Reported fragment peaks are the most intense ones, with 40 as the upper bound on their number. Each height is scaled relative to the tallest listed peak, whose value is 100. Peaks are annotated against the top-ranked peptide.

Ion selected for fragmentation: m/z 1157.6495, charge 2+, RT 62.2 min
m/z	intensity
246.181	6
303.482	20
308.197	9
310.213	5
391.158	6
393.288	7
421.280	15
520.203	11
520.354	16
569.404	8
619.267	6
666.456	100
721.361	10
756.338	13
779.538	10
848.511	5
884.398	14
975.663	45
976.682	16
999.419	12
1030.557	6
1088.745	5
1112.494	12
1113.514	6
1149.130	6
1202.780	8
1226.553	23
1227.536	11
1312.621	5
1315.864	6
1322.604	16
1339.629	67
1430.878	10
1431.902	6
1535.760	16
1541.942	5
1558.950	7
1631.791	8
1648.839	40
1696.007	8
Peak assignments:
y2+ 246.181
y5+ 569.404
y6+ 666.456
y7+ 779.538
y9+ 975.663
y10+ 1088.745
y11+ 1202.780
y12+ 1315.864
y13+ 1430.878
y14+ 1558.950
y15+ 1696.007
y15++ 848.511
b3+ 391.158
b4+ 520.203
b5+ 619.267
b6+ 756.338
b7+ 884.398
b8+ 999.419
b9+ 1112.494
b10+ 1226.553
b11+ 1339.629
b13+ 1535.760
b14+ 1648.839
y14-NH3+ 1541.942
b11-NH3+ 1322.604
b14-NH3+ 1631.791
p-NH3++ 1149.130
internal LPP 308.197
internal IPV 310.213
internal LPPL 421.280
Match: NFEEVHQDLNIPVLPPLLVK (confidence 99%)
Chemical formula: C108H172N26O30 | Calculated mass: 2313.2733 Da | Precursor error: +4.8 ppm | Matched intensity: 83% | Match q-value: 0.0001 | Stretches of unproven order: N1-E3, P12-V13, P16-L18, V19-K20

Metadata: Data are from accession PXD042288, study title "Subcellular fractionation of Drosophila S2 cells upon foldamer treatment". Sampled organism(s): Drosophila melanogaster. Experimental condition: material: cultured cells; medium: Schneider's Drosophila medium; time: 48 h. Cleaved with trypsin. Instrument: Q Exactive HF, HCD.